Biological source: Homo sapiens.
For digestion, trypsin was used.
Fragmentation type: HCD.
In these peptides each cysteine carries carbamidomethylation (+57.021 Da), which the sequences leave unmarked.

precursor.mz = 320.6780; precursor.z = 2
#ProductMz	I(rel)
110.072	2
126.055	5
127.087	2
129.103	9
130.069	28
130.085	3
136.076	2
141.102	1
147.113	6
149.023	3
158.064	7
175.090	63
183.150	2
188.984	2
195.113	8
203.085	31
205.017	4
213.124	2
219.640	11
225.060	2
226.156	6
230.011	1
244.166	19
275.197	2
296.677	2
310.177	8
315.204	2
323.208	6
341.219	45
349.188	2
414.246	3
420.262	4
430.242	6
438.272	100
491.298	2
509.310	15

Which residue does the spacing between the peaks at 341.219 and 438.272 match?
The two peaks differ by 97.053; this matches proline (P), residue mass 97.053.

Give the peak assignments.
y4 at 438.27, a2 at 175.09, y3 at 341.22, b2 at 203.09, y2 at 244.17, y5 at 509.31, y4++ at 219.64, y1-H2O at 129.10, int(PP) at 195.11, y3-H2O at 323.21, y1 at 147.11, y2-H2O at 226.16, y4-H2O at 420.26, y1-NH3 at 130.09

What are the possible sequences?
MAPPPK
Certainty: very high